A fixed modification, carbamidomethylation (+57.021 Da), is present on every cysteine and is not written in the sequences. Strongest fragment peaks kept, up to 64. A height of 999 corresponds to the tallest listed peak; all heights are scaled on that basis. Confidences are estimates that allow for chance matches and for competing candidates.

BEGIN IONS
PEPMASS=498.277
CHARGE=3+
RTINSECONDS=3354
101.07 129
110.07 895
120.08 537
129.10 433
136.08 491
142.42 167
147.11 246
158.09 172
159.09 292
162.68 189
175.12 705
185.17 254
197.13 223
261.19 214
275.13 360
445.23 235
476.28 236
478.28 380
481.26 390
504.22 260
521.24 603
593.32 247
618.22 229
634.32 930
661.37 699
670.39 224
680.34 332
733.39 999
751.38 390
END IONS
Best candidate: KLAYQGVVLNEMK, near certain, 99%
Chemical formula: C67H113N17O19S | Calculated mass: 1491.8119 Da | Intensity explained: 47% | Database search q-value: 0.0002 | Source protein: Peptidase M16 inactive domain-containing protein (TGME49_227948, S8G6E0) | Protein positions: 379-391 | Measured neutral mass: 1491.809 Da
Annotated peaks:
- 101.07: imm. Q
- 129.10: y(1)-H2O
- 136.08: imm. Y
- 147.11: y(1)
- 476.28: b(4)
- 478.28: b(9)-NH3++
- 504.22: y(4)-NH3
- 521.24: y(4)
- 634.32: y(5)
- 661.37: b(6)
- 733.39: y(6)

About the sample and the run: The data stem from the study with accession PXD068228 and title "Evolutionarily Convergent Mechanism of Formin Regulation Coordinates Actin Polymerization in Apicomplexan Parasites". The sample was sourced from Toxoplasma gondii ME49. Sample details: strain: ME49; extract: in-gel tryptic digest. Enzymatic digestion was performed using trypsin. For these measurements the instrument was Orbitrap Eclipse.